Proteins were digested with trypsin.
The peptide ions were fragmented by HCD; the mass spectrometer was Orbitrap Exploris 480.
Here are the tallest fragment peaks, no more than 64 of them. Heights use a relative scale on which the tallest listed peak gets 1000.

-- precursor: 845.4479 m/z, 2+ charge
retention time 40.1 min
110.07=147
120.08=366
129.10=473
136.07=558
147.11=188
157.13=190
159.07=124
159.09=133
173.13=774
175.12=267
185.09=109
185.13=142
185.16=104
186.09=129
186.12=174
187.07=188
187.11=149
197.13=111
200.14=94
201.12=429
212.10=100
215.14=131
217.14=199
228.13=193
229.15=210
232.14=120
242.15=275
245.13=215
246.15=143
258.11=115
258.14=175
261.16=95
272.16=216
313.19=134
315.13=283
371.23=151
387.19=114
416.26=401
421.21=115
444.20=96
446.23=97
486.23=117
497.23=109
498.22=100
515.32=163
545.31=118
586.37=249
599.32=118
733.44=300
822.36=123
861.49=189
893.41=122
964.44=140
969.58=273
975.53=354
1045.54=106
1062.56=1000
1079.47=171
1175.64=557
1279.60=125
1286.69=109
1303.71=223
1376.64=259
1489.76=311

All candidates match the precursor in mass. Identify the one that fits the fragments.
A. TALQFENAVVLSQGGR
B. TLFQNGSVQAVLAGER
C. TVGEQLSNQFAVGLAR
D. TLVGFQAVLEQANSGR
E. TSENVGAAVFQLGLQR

The answer is C, TVGEQLSNQFAVGLAR. Matches among the b and y ions: 2 for A, 3 for B, 15 for C, 4 for D and 4 for E.

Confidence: very strong
Assignments: 175.12 y1 | 246.15 y2 | 416.26 y4 | 515.32 y5 | 586.37 y6 | 733.44 y7 | 861.49 y8 | 975.53 y9 | 1062.56 y10 | 1175.64 y11 | 1303.71 y12 | 1489.76 y14 | 201.12 b2 | 258.14 b3 | 387.19 b4 | 1045.54 y10-NH3 | 1286.69 y12-NH3 | 497.23 b5-H2O | 498.22 b5-NH3 | 173.13 a2 | 157.13 internal LA-CO | 159.07 internal GE-CO | 185.13 internal LA | 187.07 internal GE | 228.13 internal AVG | 242.15 internal QL | 258.11 internal EQ | 315.13 internal GEQ | 446.23 internal QFAV | 120.08 immonium F